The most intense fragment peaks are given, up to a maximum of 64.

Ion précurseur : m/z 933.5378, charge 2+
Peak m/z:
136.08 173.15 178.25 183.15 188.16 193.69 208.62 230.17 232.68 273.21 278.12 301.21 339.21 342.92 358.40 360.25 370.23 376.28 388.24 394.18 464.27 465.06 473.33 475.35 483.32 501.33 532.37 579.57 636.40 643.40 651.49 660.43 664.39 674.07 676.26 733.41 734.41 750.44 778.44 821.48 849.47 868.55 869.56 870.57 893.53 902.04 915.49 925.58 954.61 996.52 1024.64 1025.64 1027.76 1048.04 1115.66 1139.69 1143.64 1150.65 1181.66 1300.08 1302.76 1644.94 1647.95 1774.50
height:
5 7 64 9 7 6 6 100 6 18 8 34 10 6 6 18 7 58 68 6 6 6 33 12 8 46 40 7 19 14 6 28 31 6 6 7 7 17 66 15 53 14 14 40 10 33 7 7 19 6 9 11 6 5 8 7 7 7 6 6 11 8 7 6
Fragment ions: y1 at 376.28, y2 at 475.35, y3 at 532.37, y4 at 660.43, y6 at 870.57, b1 at 301.21, b2 at 388.24, b3 at 501.33, b4 at 664.39, b5 at 778.44, b6 at 849.47, b7 at 996.52, y4-NH3 at 643.40, y8-CH4SO at 1024.64, b2-H2O at 370.23, b3-H2O at 483.32, a1 at 273.21, a2 at 360.25, a3 at 473.33, a4 at 636.40, a5 at 750.44, a6 at 821.48, int YN at 278.12, int PIQ at 339.21, imm Y at 136.08, tag ion at 230.17, y8-CH4SO M+1 at 1025.64
Best hit: [TMT6plex]-ASIYNAM[Oxidation]PIQGVK[TMT6plex] (0.99)
Calculated mass: 1865.0487 Da | Precursor error: +6.6 ppm | Cleavages seen: 11 of 12 | Protein's organism: Desulfitobacterium hafniense | Neutral mass: 1865.061 Da | Order not fixed by the main ion series: P8-I9

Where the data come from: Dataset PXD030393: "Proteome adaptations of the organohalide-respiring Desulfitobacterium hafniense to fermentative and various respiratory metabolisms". Sample species: Desulfitobacterium hafniense DCB-2. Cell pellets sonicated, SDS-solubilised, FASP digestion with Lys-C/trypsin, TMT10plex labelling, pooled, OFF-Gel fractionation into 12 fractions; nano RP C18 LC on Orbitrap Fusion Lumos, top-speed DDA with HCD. Sample conditions: strain: DCB-2; material: cells; extract: OFF-Gel peptide fraction; fraction: 12. Peptides were generated by digestion with trypsin. Setup: Orbitrap Fusion Lumos, HCD.